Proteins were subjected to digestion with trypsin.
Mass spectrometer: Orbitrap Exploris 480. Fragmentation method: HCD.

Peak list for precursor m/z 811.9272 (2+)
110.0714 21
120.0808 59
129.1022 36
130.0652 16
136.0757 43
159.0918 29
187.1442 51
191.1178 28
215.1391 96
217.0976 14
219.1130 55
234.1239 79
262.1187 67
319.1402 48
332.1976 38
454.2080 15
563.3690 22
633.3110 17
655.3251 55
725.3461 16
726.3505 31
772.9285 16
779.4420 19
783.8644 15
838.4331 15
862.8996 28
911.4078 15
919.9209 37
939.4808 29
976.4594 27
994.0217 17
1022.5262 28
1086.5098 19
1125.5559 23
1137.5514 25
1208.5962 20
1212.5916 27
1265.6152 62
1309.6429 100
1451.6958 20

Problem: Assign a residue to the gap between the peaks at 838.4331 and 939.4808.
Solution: Peak-to-peak difference 101.0477; matches threonine (T), residue mass 101.0477.

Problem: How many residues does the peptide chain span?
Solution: Peptide length = 14 residues.

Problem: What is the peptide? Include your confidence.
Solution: TLVPSWTLNESTFK
Confidence in the match: 0.99
Other possibilities: none found

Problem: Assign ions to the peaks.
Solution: 725.35: y6 | 838.43: y7 | 939.48: y8 | 1125.56: y9 | 1212.59: y10 | 1309.64: y11 | 655.33: y11++ | 215.14: b2 | 129.10: y1-H2O | 187.14: a2 | 120.08: imm. F | 159.09: imm. W

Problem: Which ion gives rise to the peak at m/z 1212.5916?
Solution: m/z 1212.5916 represents y10, namely the last 10 residues (SWTLNESTFK), charge 1+.

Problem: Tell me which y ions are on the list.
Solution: y6, y7, y8, y9, y10 and y11.